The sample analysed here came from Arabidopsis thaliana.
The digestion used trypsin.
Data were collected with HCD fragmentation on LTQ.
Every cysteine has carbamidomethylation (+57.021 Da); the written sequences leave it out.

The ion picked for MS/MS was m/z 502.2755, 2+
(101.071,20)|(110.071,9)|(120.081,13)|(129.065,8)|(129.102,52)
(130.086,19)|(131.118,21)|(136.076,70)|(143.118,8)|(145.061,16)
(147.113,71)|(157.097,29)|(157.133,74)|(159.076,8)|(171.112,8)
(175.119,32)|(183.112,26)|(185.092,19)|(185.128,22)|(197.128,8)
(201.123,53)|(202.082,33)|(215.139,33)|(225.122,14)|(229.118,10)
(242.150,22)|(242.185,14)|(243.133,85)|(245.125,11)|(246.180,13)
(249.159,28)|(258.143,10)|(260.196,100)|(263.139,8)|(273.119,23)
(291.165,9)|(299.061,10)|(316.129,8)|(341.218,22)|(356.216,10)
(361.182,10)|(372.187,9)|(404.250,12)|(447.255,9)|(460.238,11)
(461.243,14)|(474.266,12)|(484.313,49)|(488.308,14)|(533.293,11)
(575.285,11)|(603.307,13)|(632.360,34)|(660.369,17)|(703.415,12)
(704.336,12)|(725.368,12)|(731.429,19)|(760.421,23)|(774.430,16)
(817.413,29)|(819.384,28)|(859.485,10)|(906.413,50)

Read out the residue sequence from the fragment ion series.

The precursor's neutral mass is 1002.536 Da, given m/z 502.2755 and charge 2+.

y-ion ladder, read starting at the C-terminus, from H2O plus a proton (19.018):
y1 147.113: +128.095 = K
y3 291.165: +144.052 = tentatively G + S, order unknown
y4 404.250: +113.085 = L/I
y5 533.293: +129.043 = E
y6 632.360: +99.067 = V
y7 731.429: +99.069 = V
y 859.485: +128.056 = tentatively Q, or A + G, order unknown
Subtract the last y ion from the whole peptide (MH+): 144.06 = tentatively G + S, order unknown

From the N-terminus, the b series, with one proton (1.007) as its origin:
b2 145.061: +144.054 = tentatively G + S, order unknown
b3 202.082: +57.021 = G
b4 273.119: +71.037 = A
b5 372.187: +99.068 = V

Reading, N- to C-terminus: [gap 144.054]GAVVEL[gap 144.052]K (unresolved stretches are given as masses). L = Leu or Ile.

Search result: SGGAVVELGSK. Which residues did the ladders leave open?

144.054 Da is SG, whose residues add up to 144.053.
144.052 Da is GS, whose residues add up to 144.053.
Calculated mass 1002.535 Da; observed 1002.536 Da.

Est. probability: 99%
Peak identities: y1 147.11, y3 291.17, y4 404.25, y5 533.29, y6 632.36, y7 731.43, y9 859.49, b2 145.06, b3 202.08, b4 273.12, b5 372.19, y1-18 129.10, y1-17 130.09, y5-18^2 258.14, a4 245.13